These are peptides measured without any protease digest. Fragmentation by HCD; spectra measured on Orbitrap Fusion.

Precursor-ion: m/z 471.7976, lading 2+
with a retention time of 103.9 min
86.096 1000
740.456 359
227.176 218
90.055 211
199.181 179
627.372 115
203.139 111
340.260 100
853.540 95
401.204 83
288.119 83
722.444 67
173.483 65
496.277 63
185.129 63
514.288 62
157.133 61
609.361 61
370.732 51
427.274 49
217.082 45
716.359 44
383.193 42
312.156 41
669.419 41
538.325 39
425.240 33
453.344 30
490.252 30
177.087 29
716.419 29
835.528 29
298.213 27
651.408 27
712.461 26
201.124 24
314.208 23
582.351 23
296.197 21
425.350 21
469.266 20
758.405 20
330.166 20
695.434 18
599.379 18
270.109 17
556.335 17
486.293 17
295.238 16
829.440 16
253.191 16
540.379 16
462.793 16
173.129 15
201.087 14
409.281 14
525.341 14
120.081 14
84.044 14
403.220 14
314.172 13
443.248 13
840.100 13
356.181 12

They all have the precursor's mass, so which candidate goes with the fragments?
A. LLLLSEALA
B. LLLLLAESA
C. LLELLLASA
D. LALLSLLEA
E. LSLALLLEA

A, i.e. LLLLSEALA.

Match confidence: 0.95
Matched peaks: [(84.04, "imm E-H2O"), (86.10, "imm L/I"), (90.06, "y1"), (173.13, "internal LS-CO"), (185.13, "y2-H2O"), (199.18, "a2"), (201.09, "internal EA"), (201.12, "internal LS"), (203.14, "y2"), (217.08, "internal SE"), (227.18, "b2"), (270.11, "internal SEA-H2O"), (288.12, "internal SEA"), (296.20, "internal LLS-H2O"), (312.16, "internal LSE-H2O"), (314.17, "internal EAL"), (314.21, "internal LLS"), (330.17, "internal LSE"), (340.26, "b3"), (401.20, "internal LSEA"), (403.22, "y4"), (425.35, "a4"), (443.25, "internal LLSE"), (453.34, "b4"), (462.79, "p-H2O 2+"), (490.25, "y5"), (540.38, "b5"), (651.41, "b6-H2O"), (669.42, "b6"), (712.46, "a7"), (716.42, "y7"), (722.44, "b7-H2O"), (740.46, "b7"), (835.53, "b8-H2O"), (853.54, "b8")]